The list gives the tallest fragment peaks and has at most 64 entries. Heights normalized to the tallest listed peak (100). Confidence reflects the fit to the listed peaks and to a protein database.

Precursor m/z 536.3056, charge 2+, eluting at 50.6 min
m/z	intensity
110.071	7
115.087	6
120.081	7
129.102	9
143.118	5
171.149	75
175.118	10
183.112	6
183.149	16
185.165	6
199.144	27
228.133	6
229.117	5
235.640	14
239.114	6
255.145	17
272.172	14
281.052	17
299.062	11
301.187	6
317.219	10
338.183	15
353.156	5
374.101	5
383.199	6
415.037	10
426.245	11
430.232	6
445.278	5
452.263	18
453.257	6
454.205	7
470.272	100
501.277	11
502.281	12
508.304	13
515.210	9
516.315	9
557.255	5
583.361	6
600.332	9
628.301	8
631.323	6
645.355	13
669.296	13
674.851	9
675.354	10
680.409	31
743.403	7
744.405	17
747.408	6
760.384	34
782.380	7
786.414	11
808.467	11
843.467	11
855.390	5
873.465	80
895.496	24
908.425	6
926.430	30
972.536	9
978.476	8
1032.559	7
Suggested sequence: VVLDEAQAVK
Conf.: 0.99
PTMs: none; Molecular formula: C47H82N12O16; Theoretical neutral mass: 1070.5972 Da; Error: -0.5 ppm; Bond coverage: 7 of 9; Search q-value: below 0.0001; Protein match: Probable helicase HelZ (helZ, I6YCF3); Protein positions: 659-668; Organism: Mycobacterium tuberculosis; Order not fixed by the main ion series: A8-K10
Peak identities: y3 317.219; y4 445.278; y5 516.315; y6 645.355; y7 760.384; y8 873.465; y9 972.536; b2 199.144; y1-H2O 129.102; a2 171.149
Probable co-eluting peptide: SGLSQTHSGAPIPTPR/3 at m/z 535.95, with y1 175.118; y2 272.172; y4 470.272; y5 583.361; y6 680.409; y8 808.467; y9 895.496; b10 926.430; y10 1032.559

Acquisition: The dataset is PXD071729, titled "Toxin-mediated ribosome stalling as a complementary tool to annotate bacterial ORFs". Species: Mycobacterium tuberculosis H37Rv. The protease here was trypsin. Measurements were performed with Orbitrap Eclipse as the instrument.